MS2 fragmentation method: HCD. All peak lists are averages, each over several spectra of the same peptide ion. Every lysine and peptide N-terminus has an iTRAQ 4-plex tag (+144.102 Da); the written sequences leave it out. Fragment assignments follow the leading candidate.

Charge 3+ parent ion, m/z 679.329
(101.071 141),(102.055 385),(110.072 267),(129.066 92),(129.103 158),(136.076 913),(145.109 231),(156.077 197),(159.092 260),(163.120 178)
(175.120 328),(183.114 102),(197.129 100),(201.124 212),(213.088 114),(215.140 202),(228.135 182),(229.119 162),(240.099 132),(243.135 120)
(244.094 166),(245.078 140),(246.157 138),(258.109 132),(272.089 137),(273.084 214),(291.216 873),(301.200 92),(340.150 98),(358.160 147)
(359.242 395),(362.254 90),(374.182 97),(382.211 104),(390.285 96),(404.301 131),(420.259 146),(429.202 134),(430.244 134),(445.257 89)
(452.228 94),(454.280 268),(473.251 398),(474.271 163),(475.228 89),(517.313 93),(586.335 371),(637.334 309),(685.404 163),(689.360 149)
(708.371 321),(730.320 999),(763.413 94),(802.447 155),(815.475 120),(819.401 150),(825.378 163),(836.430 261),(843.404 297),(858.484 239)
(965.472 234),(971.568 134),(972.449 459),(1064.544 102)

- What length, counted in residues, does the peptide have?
  16 residues in total.

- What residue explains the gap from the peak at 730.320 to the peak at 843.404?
  Between the peaks lies a gap of 113.084, matching leucine or isoleucine (L/I), for which the residue mass is 113.084.

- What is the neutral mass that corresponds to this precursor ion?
  First m/z − 1.00728, then × 3: 2034.965 Da.

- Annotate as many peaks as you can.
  {"175.120": "y1", "246.157": "y2", "359.242": "y3", "474.271": "y4", "637.334": "y5", "708.371": "y6", "836.430": "y7", "965.472": "y8", "1064.544": "y9", "452.228": "b3", "730.320": "b5", "843.404": "b6", "972.449": "b7", "819.401": "y7-NH3", "340.150": "DLE-H2O internal", "358.160": "DLE internal", "101.071": "imm(Q)", "102.055": "imm(E)", "136.076": "imm(Y)", "145.109": "cleaved tag"}

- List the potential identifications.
  GYSYDLEVEQAYDLAR, near certain, 99%

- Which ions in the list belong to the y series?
  y1, y2, y3, y4, y5, y6, y7, y8 and y9.